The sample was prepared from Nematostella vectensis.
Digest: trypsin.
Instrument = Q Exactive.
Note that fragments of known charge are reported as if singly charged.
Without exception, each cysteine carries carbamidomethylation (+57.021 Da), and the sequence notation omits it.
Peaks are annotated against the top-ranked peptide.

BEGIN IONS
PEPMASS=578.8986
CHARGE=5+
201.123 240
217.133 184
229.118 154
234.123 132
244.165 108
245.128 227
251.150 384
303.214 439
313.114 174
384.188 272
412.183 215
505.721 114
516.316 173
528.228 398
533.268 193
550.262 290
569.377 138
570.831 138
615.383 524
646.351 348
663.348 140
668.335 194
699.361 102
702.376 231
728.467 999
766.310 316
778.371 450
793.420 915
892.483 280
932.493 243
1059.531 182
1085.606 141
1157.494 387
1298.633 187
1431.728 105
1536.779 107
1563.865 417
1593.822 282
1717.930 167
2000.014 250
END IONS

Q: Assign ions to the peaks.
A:
251.150 → b_2
303.214 → y_2
528.228 → int PSDLD
533.268 → y_4
550.262 → b_5
646.351 → y_5
663.348 → b_6
699.361 → y_11 2+
778.371 → b_7
793.420 → y_6
892.483 → y_7
1298.633 → y_10
1593.822 → y_13
2000.014 → y_16

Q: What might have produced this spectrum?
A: IHPSDLDIYDKPVVYNEVFLDDKR
Confidence in the match: high

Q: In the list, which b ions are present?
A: b2, b5, b6 and b7.

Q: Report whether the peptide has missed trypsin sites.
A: The enzyme failed to cut after K23, giving a count of 1.

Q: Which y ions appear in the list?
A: y2, y4, y5, y6, y7, y10, y11, y13 and y16.

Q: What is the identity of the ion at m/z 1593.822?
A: Assignment for m/z 1593.822: y_13, i.e. the last 13 residues (PVVYNEVFLDDKR), charge 1+.